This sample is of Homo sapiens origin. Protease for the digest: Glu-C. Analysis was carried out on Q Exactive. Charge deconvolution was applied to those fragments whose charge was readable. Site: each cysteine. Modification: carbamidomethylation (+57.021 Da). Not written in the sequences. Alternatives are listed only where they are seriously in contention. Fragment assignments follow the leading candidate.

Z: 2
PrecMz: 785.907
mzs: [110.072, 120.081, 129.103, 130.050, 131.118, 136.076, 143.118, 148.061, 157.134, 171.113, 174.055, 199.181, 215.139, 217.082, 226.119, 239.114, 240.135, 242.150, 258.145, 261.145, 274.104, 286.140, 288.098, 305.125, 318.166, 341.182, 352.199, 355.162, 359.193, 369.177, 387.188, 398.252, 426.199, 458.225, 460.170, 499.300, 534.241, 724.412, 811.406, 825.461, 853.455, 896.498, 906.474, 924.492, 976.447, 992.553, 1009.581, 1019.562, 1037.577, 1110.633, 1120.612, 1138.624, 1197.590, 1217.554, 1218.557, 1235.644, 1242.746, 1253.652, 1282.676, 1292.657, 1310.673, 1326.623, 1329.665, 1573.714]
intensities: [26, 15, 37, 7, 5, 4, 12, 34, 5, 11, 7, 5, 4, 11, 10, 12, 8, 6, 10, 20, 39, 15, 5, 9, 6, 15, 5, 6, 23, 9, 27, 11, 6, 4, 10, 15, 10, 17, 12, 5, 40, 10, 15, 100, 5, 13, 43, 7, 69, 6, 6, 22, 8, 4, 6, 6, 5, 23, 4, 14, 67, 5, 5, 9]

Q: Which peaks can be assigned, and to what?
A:
y1	148.061
y2	261.145
y3	318.166
y5	534.241
y12	1329.665
b2	242.150
b3	398.252
b4	499.300
b6	724.412
b7	853.455
b8	924.492
b9	1037.577
b10	1138.624
b11	1253.652
b12	1310.673
y1-18	130.050
b8-18	906.474
b9-18	1019.562
b10-18	1120.612
b11-18	1235.644
b12-18	1292.657
a7	825.461
a8	896.498
a9	1009.581
a10	1110.633
a12	1282.676
internal-GL-28	143.118
internal-GL	171.113
internal-IT	215.139
internal-TD	217.082
internal-PQ	226.119
internal-TDG	274.104
internal-DGL	286.140
internal-PQE	355.162
internal-ITDG	387.188
internal-PQEA	426.199

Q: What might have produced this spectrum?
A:
#1 LQRTPQEAITDGLE, 0.99

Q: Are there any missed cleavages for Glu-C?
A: Cleavage was missed after E7, for a total of 1.

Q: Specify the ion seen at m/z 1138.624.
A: The identity of the m/z 1138.624 peak is b10: the first 10 residues (LQRTPQEAIT), charge 1+.

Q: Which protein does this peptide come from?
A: E3 ubiquitin-protein ligase RING2 (RNF2, Q99496), residues 24 to 37.

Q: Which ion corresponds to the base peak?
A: The ion b8 gives the peak at m/z 924.492; it corresponds to the first 8 residues (LQRTPQEA), charge 1+.